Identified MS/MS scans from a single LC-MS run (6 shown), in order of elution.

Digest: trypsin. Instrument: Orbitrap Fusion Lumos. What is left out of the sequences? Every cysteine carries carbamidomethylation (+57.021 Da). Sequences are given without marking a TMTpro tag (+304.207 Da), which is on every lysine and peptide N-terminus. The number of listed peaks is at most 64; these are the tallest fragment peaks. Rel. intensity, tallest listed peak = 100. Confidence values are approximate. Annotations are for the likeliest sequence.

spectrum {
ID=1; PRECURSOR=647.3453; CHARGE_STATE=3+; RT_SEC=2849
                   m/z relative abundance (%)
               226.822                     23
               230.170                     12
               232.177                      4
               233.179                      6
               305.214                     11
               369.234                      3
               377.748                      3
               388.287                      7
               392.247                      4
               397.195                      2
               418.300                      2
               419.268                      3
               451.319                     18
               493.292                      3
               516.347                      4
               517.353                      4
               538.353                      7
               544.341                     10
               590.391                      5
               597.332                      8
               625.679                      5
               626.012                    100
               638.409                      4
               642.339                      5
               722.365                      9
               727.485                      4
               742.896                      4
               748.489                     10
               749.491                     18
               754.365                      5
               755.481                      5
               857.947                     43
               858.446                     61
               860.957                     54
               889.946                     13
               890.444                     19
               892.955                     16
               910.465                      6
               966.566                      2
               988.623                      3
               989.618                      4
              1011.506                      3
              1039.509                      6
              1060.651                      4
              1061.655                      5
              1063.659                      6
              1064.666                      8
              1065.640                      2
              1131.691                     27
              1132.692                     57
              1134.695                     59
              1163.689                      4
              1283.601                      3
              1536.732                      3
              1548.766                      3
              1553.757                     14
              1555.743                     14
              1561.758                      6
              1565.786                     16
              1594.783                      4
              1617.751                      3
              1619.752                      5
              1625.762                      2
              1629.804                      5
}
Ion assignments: 451.319 (y(1) +K), 377.748 (y(3)^2 +FR), 1548.766 (y(10)), 392.247 (b(1) +S), 493.292 (b(2) +T), 754.365 (b(4) +CT), 910.465 (b(6) +GV), 1039.509 (b(7) +E), 590.391 (y(2)-NH3), 369.234 (y(3)-NH3^2), 966.566 (y(5)-CH4SO), 1065.640 (y(6)-CH4SO), 1011.506 (a(7)), 626.012 (parent-CH4SO^3), 305.214 (cleaved tag)
Putative peptide: STCTGVEM(+15.99)FRK (prob. 90%)

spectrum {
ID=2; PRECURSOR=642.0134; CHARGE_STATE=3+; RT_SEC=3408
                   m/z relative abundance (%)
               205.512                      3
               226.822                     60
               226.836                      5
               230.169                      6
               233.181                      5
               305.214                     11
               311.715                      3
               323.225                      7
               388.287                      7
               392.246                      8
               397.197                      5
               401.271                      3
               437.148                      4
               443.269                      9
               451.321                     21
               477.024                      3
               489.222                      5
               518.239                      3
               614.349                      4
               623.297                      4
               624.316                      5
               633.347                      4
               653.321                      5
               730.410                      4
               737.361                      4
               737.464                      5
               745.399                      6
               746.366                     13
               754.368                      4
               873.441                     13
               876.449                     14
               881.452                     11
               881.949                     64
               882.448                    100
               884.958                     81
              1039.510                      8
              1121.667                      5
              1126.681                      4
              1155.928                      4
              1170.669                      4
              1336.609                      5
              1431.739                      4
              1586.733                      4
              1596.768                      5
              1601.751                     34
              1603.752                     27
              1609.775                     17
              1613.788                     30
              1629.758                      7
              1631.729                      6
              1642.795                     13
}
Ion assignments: 451.321 (y(1) +K), 443.269 (y(4)^2 +MFR), 1170.669 (y(7) +GVE), 1431.739 (y(9) +CT), 392.246 (b(1) +S), 653.321 (b(3) +TC), 754.368 (b(4) +T), 1039.510 (b(7) +GVE), 737.361 (b(10)^2 +MFR), 737.464 (y(3)-NH3), 305.214 (cleaved tag)
Putative peptide: STCTGVEMFRK (prob. 90%)

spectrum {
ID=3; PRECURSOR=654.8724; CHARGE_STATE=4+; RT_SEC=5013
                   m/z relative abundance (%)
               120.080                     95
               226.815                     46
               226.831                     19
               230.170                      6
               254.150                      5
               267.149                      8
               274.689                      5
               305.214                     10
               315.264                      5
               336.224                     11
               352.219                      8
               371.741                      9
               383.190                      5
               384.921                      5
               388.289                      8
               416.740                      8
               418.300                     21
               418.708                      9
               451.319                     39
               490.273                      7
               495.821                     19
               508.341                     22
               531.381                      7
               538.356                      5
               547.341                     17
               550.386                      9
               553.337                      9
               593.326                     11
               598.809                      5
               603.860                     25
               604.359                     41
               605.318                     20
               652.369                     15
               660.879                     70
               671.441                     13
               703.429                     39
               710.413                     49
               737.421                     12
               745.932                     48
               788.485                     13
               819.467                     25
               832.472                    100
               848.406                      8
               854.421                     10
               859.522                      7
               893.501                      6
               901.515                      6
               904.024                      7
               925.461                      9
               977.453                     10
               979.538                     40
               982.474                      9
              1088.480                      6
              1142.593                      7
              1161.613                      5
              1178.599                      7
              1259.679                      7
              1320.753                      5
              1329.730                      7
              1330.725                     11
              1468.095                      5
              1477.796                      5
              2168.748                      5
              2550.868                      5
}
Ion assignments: 451.319 (y(1) +K), 495.821 (y(6)^2), 553.337 (y(7)^2 +D), 603.860 (y(8)^2 +T), 1320.753 (y(9) +N), 660.879 (y(9)^2), 710.413 (y(10)^2 +V), 745.932 (y(11)^2 +A), 819.467 (y(12)^2 +F), 418.300 (b(1) +I), 547.341 (b(2) +E), 604.359 (b(3) +G), 703.429 (b(4) +V), 832.472 (b(5) +E), 979.538 (b(6) +F), 652.369 (y(9)-NH3^2), 737.421 (y(11)-NH3^2), 120.080 (immonium F), 305.214 (cleaved tag)
Putative peptide: IEGVEFFAVNTDAQALRK (prob. 99%)

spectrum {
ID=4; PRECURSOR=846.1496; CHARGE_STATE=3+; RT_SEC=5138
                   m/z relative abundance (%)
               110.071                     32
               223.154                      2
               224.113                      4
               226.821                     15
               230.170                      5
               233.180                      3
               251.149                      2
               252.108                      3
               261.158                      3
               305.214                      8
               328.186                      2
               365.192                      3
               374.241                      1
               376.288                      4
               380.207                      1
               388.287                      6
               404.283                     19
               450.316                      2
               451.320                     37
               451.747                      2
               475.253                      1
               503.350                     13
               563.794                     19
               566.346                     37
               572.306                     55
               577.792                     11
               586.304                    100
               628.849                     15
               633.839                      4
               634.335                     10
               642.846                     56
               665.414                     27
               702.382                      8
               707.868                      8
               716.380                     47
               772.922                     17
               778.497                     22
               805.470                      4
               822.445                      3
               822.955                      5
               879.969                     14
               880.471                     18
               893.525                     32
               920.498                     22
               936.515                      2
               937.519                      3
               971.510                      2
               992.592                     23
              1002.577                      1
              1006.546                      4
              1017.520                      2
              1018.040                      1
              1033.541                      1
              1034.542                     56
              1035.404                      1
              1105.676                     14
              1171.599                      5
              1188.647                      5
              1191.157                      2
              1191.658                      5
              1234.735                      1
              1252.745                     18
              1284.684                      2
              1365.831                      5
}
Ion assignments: 451.320 (y(1) +K), 566.346 (y(2) +D), 665.414 (y(3) +V), 778.497 (y(4) +L), 893.525 (y(5) +D), 992.592 (y(6) +V), 1105.676 (y(7) +L), 1252.745 (y(8) +F), 1365.831 (y(9) +L), 404.283 (b(1) +V), 503.350 (b(2) +V), 805.470 (b(6)), 920.498 (b(7) +D), 1034.542 (b(8) +N), 1171.599 (b(9) +H), 586.304 (b(9)^2), 1284.684 (b(10) +L), 642.846 (b(10)^2), 716.380 (b(11)^2 +F), 772.922 (b(12)^2 +L), 879.969 (b(14)^2 +VD), 936.515 (b(15)^2 +L), 1234.735 (y(8)-H2O), 1017.520 (b(8)-NH3), 577.792 (b(9)-NH3^2), 633.839 (b(10)-H2O^2), 634.335 (b(10)-NH3^2), 707.868 (b(11)-NH3^2), 376.288 (a(1)), 1006.546 (a(8)), 223.154 (int. HL-CO), 224.113 (int. NH-CO), 251.149 (int. HL), 252.108 (int. NH), 261.158 (int. LF), 328.186 (int. LVD), 365.192 (int. NHL), 374.241 (int. LFL), 475.253 (int. FLVD), 110.071 (immonium H), 305.214 (cleaved tag), 880.471 (b(14)^2 M+1)
Putative peptide: VVSGGTDNHLFLVDLVDK (prob. 99%)

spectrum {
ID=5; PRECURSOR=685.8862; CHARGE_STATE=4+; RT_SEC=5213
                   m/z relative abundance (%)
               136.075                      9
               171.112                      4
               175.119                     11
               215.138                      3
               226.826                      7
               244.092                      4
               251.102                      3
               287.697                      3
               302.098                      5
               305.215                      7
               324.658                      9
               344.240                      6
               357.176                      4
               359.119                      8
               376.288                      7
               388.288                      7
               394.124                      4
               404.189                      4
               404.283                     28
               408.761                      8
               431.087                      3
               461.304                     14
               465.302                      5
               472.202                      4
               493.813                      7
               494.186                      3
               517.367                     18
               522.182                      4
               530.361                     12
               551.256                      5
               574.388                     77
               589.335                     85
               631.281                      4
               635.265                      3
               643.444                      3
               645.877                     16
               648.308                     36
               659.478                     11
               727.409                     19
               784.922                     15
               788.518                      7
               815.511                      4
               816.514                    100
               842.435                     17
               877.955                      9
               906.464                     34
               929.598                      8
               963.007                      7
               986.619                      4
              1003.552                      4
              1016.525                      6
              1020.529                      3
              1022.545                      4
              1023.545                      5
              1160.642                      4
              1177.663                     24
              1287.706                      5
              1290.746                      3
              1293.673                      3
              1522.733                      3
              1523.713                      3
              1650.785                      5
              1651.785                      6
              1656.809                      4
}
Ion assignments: 175.119 (y(1) +R), 404.189 (y(3) +ND), 551.256 (y(4) +F), 648.308 (y(5) +P), 324.658 (y(5)^2), 1177.663 (y(7) +PK), 589.335 (y(7)^2), 1290.746 (y(8) +L), 645.877 (y(8)^2), 727.409 (y(9)^2 +Y), 784.922 (y(10)^2 +D), 842.435 (y(11)^2 +D), 877.955 (y(12)^2 +A), 906.464 (y(13)^2 +G), 963.007 (y(14)^2 +L), 404.283 (b(1) +V), 517.367 (b(2) +L), 574.388 (b(3) +G), 816.514 (b(5) +LE), 929.598 (b(6) +L), 986.619 (b(7) +G), 1287.706 (b(10) +ADD), 631.281 (y(5)-NH3), 1160.642 (y(7)-NH3), 376.288 (a(1)), 788.518 (a(5)), 171.112 (int. LG), 244.092 (int. GAD), 302.098 (int. ADD), 357.176 (int. LGAD), 359.119 (int. GADD), 394.124 (int. DDY), 530.361 (int. PK), 643.444 (int. LPK), 1003.552 (int. PKPFND), 136.075 (immonium Y), 305.215 (cleaved tag)
Putative peptide: VLGLELGADDYLPKPFNDR (prob. 99%)

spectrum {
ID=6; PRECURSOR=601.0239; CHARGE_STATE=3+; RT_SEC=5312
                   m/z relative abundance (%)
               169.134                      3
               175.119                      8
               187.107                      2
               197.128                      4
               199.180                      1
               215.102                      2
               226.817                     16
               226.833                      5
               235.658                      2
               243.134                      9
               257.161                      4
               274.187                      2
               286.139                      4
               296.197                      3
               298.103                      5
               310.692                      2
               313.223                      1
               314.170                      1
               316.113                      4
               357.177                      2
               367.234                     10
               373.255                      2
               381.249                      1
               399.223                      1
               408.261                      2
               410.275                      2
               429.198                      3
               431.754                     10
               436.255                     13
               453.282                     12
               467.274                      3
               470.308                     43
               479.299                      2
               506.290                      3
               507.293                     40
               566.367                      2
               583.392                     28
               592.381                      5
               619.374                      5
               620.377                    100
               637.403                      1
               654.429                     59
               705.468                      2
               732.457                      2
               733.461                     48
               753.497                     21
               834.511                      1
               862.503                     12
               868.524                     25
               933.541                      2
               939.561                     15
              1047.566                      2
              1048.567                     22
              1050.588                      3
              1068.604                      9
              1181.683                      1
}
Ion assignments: 175.119 (y(1) +R), 274.187 (y(2) +V), 373.255 (y(3) +V), 470.308 (y(4) +P), 235.658 (y(4)^2), 583.392 (y(5) +L), 654.429 (y(6) +A), 753.497 (y(7) +V), 868.524 (y(8) +D), 939.561 (y(9) +A), 1068.604 (y(10) +E), 1181.683 (y(11) +L), 436.255 (b(1) +M), 507.293 (b(2) +A), 620.377 (b(3) +L), 733.461 (b(4) +L), 862.503 (b(5) +E), 933.541 (b(6) +A), 1048.567 (b(7) +D), 257.161 (y(2)-NH3), 453.282 (y(4)-NH3), 566.367 (y(5)-NH3), 637.403 (y(6)-NH3), 1050.588 (y(10)-H2O), 408.261 (a(1)), 479.299 (a(2)), 592.381 (a(3)), 705.468 (a(4)), 834.511 (a(5)), 169.134 (int. PV-CO), 187.107 (int. DV-CO), 197.128 (int. PV), 215.102 (int. DV), 243.134 (int. LE), 286.139 (int. ADV), 296.197 (int. PVV), 298.103 (int. EAD-H2O), 314.170 (int. LEA), 316.113 (int. EAD), 357.177 (int. ADVA), 381.249 (int. VALP), 399.223 (int. DVAL), 429.198 (int. LEAD)
Putative peptide: MALLEADVALPVVR (prob. 99%)